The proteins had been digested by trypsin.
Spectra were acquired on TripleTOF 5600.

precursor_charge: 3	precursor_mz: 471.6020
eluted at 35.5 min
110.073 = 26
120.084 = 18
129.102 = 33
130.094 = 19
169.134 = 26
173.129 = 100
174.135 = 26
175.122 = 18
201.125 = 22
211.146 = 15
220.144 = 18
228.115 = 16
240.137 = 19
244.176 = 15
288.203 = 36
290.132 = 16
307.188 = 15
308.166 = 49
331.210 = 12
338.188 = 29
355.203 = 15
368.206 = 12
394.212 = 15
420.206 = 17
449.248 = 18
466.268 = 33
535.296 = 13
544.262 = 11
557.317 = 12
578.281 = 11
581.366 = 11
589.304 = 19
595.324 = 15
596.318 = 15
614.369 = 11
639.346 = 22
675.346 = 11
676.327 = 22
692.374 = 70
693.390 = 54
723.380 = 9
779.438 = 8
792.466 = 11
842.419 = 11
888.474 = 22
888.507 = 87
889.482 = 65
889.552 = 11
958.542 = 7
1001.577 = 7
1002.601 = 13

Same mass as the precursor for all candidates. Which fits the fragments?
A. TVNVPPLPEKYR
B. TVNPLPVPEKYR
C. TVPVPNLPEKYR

Answer: B
Matched b and y ions per candidate: 5 for A, 7 for B and 5 for C.

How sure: 99%
Annotated peaks:
* 173.13 = a2
* 175.12 = y1
* 201.13 = b2
* 338.19 = y2
* 355.20 = internal PEK
* 394.21 = b4-H2O
* 449.25 = y3-NH3
* 595.32 = y4
* 675.35 = y5-NH3
* 692.37 = y5
* 888.51 = y7
* 1001.58 = y8